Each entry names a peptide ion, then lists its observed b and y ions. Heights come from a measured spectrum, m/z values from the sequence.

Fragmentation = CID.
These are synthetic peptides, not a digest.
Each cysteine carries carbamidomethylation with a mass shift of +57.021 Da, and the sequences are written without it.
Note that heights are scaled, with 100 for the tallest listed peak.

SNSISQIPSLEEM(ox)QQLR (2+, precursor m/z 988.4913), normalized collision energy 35
BEGIN PEAKS
1246.610 (100) y10
730.373 (10) b7
1359.694 (9) y11
949.441 (7) y7
820.398 (4) y6
1574.784 (4) y13
617.289 (2) b6
623.808 (2) y10^2+
787.896 (2) y13^2+
887.954 (2) y15^2+
1027.542 (2) b10
1062.525 (2) y8
1149.557 (2) y9
1487.752 (2) y12
691.356 (1) y5
1156.584 (1) b11
END PEAKS

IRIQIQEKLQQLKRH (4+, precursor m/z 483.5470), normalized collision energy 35
BEGIN PEAKS
511.335 (100) b4
590.352 (74) y9^2+
654.381 (57) y10^2+
624.419 (48) b5
592.704 (39) b14^3+
461.783 (35) y7^2+
525.830 (30) y8^2+
440.273 (26) y3
625.883 (26) b10^2+
554.665 (22) y13^3+
312.178 (17) y2
553.357 (17) y4
710.923 (17) y11^2+
270.192 (13) b2
441.264 (13) b7^2+
516.970 (13) y12^3+
606.699 (13) y14^3+
681.415 (13) y5
689.912 (13) b11^2+
752.478 (13) b6
156.077 (9) y1
256.171 (9) b4^2+
350.889 (9) y8^3+
383.277 (9) b3
417.591 (9) b10^3+
561.853 (9) b9^2+
810.501 (9) b13^2+
881.520 (9) b7
376.742 (4) b6^2+
405.241 (4) y6^2+
436.590 (4) y10^3+
END PEAKS

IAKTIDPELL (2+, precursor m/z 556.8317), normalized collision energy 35
BEGIN PEAKS
491.284 (100) b9^2+
642.382 (35) b6
868.477 (35) b8
471.281 (30) y4
527.355 (26) b5
586.308 (25) y5
928.535 (17) y8
981.562 (15) b9
245.186 (7) y2
434.742 (7) b8^2+
800.440 (6) y7
185.128 (3) b2
999.572 (3) y9
313.223 (2) b3
414.271 (2) b4
END PEAKS

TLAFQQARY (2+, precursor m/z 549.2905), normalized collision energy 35
BEGIN PEAKS
883.442 (100) y7
458.754 (60) b8^2+
812.405 (44) y6
665.337 (42) y5
215.139 (34) b2
537.278 (26) y4
442.225 (25) y7^2+
286.176 (23) b3
338.182 (22) y2
409.219 (22) y3
433.245 (12) b4
760.399 (8) b7
916.500 (7) b8
561.303 (6) b5
689.362 (6) b6
406.706 (4) y6^2+
498.767 (4) y8^2+
182.081 (3) y1
333.172 (3) y5^2+
END PEAKS

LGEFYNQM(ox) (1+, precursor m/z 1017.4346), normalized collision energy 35
BEGIN PEAKS
852.389 (100) b7
408.155 (47) y3
724.330 (47) b6
571.218 (44) y4
718.286 (44) y5
610.287 (15) b5
847.329 (12) y6
904.351 (7) y7
447.224 (6) b4
294.112 (4) y2
END PEAKS

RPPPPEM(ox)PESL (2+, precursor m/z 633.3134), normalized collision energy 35
BEGIN PEAKS
567.766 (100) b10^2+
821.397 (83) b7
1012.466 (61) y9
445.229 (49) y4
254.161 (40) b2
524.250 (36) b9^2+
1047.493 (16) b9
592.265 (11) y5
674.362 (10) b6
219.134 (4) y2
545.319 (4) b5
915.413 (3) y8
351.214 (2) b3
411.202 (2) b7^2+
448.267 (2) b4
459.729 (2) b8^2+
818.360 (2) y7
1134.525 (1) b10
END PEAKS

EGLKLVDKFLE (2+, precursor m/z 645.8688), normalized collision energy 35
BEGIN PEAKS
572.342 (100) b10^2+
581.348 (68) y10^2+
863.487 (66) y7
750.403 (55) y6
536.308 (47) y4
261.145 (43) y2
1030.593 (43) b9
496.295 (38) y8^2+
755.430 (38) b7
883.525 (38) b8
515.800 (34) b9^2+
541.334 (28) b5
552.837 (17) y9^2+
428.250 (13) b4
991.582 (13) y8
1143.677 (13) b10
408.213 (11) y3
651.335 (11) y5
300.155 (4) b3
442.266 (4) b8^2+
640.403 (4) b6
432.247 (2) y7^2+
END PEAKS